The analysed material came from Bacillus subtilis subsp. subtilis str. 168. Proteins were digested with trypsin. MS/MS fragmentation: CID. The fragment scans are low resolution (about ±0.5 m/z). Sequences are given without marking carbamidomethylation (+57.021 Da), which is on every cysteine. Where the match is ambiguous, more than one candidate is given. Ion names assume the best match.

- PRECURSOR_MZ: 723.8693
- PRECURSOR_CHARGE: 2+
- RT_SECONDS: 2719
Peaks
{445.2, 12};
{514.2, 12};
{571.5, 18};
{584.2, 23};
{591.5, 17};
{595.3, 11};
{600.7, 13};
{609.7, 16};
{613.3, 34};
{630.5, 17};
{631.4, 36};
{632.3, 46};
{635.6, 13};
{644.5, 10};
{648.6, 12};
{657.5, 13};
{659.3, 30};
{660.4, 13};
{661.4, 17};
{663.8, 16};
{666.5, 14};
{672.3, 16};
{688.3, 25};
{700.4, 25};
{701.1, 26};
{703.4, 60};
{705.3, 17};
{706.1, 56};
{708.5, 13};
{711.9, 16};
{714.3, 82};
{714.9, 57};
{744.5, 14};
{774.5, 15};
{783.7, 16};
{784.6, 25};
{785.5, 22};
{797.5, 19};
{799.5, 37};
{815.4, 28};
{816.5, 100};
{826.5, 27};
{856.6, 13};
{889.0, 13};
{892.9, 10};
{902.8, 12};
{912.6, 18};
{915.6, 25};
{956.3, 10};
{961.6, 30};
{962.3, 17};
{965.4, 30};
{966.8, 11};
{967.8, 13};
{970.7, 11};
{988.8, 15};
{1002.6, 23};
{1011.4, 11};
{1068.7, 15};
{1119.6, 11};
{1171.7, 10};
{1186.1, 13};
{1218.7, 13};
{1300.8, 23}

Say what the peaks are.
{"y5+": 632.3, "y6+": 703.4, "y7+": 816.5, "y8+": 915.6, "y9+": 1002.6, "y11+": 1218.7, "y12++": 666.5, "b4+": 445.2, "b6+": 631.4, "b7+": 744.5, "b8+": 815.4, "b11+": 1171.7, "b12+": 1300.8, "b5-H2O+": 514.2, "b6-H2O+": 613.3, "b8-H2O+": 797.5, "parent-H2O++": 714.9}

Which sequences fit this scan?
{"DIDTSVLADQLEK": "confident"}